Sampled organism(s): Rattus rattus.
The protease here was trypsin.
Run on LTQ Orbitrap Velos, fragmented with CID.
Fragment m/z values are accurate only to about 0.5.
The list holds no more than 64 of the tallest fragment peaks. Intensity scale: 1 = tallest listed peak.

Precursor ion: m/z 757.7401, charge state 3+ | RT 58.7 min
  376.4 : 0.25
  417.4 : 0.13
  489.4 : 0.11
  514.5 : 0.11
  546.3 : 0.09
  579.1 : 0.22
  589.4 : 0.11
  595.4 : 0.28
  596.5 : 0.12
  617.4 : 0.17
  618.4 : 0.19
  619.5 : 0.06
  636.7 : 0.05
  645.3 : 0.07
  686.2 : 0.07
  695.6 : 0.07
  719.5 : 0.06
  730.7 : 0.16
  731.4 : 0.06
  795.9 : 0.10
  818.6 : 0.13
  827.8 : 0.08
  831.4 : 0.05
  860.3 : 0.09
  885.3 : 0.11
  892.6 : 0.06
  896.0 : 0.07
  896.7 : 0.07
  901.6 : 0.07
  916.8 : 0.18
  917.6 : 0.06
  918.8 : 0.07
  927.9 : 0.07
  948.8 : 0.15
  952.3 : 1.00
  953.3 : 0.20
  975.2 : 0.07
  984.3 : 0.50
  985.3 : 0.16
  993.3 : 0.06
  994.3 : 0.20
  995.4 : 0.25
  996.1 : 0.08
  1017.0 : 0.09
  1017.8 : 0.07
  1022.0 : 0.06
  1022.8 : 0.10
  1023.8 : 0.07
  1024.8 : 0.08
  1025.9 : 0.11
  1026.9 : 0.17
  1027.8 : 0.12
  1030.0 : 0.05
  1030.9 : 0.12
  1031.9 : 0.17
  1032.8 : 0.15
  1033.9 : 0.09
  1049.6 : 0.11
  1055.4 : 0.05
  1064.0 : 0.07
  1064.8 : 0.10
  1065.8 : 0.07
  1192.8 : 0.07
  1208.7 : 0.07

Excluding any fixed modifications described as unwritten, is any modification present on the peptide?
Yes, the peptide bears an iTRAQ 8-plex tag on the N-terminus, oxidation on M6 and an iTRAQ 8-plex tag on K9.

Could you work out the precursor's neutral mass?
The value is 2270.198 Da, the product of (m/z − 1.00728) and 3.

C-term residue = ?
R = arginine.

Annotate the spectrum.
417.4: y3 +LER, 617.4: y5 +AE, 589.4: y7++ +QK[iTRAQ8plex], 827.8: y11++, 948.8: y13++ +LE, 376.4: b1 +[iTRAQ8plex]-A, 489.4: b2 +L, 618.4: b3 +E, 984.3: b12++, 546.3: y4 or y11-H2O+++, 818.6: b5 or y11-H2O++, 619.5: b3 13C

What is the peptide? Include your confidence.
[iTRAQ8plex]-ALEEAM[Oxidation]EQK[iTRAQ8plex]AELER (confidence 99%)

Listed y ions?
y3, y5, y7, y11 and y13.

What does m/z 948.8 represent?
The ion y13++ gives the peak at m/z 948.8; it corresponds to the last 13 residues (LEEAMEQKAELER), charge 2+.

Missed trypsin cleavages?
Cleavage was missed after K9, for a total of 1.

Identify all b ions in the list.
b1, b2, b3 and b12.